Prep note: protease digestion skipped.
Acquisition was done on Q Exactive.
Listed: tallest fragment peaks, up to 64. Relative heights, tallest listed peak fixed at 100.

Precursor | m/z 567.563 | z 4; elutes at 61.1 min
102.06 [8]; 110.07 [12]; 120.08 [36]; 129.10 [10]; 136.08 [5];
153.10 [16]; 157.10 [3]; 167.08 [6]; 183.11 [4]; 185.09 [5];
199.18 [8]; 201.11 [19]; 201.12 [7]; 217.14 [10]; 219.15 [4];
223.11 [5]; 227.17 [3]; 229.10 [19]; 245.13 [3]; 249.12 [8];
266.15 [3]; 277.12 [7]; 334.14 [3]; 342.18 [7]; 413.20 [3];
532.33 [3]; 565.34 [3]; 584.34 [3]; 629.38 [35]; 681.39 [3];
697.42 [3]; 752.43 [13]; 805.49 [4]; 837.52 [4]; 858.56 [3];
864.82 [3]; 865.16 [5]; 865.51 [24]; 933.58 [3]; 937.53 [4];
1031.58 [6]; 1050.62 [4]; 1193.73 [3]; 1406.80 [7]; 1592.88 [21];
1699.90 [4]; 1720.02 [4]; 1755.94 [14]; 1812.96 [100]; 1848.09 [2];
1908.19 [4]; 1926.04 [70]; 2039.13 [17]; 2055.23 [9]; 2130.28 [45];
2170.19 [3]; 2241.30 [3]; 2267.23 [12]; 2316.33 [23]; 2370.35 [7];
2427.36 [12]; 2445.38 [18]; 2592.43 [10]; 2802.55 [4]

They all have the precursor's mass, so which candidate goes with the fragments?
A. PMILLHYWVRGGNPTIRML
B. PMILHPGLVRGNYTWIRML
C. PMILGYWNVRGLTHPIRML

C, peptide PMILGYWNVRGLTHPIRML.

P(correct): 0.99
Fragment ions: y4 = 532.33, y5 = 629.38, y12 = 1406.80, y13 = 1592.88, y14 = 1755.94, y15 = 1812.96, y16 = 1926.04, y17 = 2039.13, y18 = 2170.19, b2 = 229.10, b3 = 342.18, y2-H2O = 245.13, a2 = 201.11, precursor = 2267.23, internal IL-CO = 199.18, internal IL = 227.17, imm(H) = 110.07, imm(Y) = 136.08